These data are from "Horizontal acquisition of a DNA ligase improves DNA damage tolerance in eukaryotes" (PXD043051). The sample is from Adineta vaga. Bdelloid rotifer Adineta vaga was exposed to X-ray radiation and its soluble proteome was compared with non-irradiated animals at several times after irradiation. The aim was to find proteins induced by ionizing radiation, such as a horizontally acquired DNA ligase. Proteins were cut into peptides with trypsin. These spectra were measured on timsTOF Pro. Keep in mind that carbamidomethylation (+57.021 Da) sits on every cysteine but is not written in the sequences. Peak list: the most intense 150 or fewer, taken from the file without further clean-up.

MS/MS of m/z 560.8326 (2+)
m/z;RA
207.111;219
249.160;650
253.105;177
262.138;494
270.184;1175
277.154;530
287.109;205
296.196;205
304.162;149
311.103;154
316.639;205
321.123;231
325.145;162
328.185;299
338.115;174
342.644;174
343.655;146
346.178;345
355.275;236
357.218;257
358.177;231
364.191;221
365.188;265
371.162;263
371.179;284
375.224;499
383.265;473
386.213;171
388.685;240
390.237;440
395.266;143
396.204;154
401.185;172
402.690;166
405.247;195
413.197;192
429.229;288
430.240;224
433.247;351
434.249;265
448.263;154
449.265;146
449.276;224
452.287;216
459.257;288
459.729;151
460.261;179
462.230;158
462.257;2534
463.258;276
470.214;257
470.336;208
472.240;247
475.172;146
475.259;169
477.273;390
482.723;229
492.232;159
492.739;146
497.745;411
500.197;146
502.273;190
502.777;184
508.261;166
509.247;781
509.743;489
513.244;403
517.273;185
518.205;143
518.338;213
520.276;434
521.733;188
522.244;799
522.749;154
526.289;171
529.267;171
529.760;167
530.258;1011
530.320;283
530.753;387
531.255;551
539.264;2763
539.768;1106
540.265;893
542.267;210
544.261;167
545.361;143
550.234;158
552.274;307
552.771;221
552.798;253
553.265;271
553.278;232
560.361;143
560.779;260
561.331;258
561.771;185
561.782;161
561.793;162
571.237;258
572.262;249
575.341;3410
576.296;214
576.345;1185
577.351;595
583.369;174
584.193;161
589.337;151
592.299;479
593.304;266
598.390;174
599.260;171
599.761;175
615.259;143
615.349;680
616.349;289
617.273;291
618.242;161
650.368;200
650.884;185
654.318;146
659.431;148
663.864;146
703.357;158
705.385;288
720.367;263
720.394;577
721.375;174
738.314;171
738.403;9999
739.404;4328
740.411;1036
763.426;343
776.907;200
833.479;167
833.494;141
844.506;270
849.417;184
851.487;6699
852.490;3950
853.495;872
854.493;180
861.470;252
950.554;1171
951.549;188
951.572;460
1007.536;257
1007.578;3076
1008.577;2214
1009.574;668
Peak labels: y_2 (262.138), y_3 (375.224), y_4 (462.257), y_5 (575.341), y_6 (738.403), y_7 (851.487), y_8 (950.554), y_9 (1007.578), b_3 (270.184), b_4 (383.265), y_6-H2O (720.394), y_7-H2O (833.479), int(IY-CO) (249.160), int(IY) (277.154), int(IYL) (390.237), int(GVIY) (433.247), int(IYLS) (477.273), y_4 isotope (463.258), y_5 isotope (576.345), y_5 2nd isotope (577.351), y_6 isotope (739.404), y_6 2nd isotope (740.411), y_7 isotope (852.490), y_7 2nd isotope (853.495), y_7 3rd isotope (854.493), y_8 isotope (951.549), y_9 isotope (1008.577), y_9 2nd isotope (1009.574)
Possible identities:
  LGVIYLSLDK: 99%
Formula: C53H89N11O15; Precursor mass error: -3.0 ppm; Order not fixed by the main ion series: D9-K10